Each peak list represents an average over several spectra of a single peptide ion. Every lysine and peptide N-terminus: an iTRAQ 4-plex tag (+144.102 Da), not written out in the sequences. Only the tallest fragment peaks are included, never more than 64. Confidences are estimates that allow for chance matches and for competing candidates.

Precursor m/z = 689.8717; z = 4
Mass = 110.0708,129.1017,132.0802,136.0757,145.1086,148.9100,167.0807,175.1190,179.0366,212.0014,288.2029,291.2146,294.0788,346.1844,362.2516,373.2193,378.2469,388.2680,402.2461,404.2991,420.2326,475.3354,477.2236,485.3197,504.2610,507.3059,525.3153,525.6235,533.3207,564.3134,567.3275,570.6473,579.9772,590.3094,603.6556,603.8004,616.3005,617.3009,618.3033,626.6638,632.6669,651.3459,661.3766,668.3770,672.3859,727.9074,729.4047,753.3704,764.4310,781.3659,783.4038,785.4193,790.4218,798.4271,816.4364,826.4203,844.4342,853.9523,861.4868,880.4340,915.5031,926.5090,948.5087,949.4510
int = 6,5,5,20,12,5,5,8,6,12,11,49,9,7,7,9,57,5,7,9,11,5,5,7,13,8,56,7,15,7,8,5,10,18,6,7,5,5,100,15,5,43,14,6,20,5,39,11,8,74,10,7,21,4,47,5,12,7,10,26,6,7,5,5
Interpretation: FQIQEIFHDKYASPISFEIR
Confidence: almost certain
Competing matches: none close
Chemical formula: C124[13C]6H194N30[15N]2O34; Theoretical neutral mass: 2755.4577 Da; Intensity explained: 26%; Order not fixed by the main ion series: F1-Q2, I6-F7, F17-E18
Fragment annotation: 175.1190 y1; 288.2029 y2; 564.3134 y4; 651.3459 y5; 764.4310 y6; 861.4868 y7; 948.5087 y8; 727.9074 y11++; 785.4193 y12++; 853.9523 y13++; 420.2326 b2; 533.3207 b3; 661.3766 b4; 790.4218 b5; 525.6235 b10+++; 579.9772 b11+++; 603.6556 b12+++; 632.6669 b13+++; 507.3059 int. KYA; 110.0708 Imm-H; 136.0757 Imm-Y; 145.1086 whole tag

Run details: Species of origin: Plasmodium falciparum. Fragmentation technique: HCD.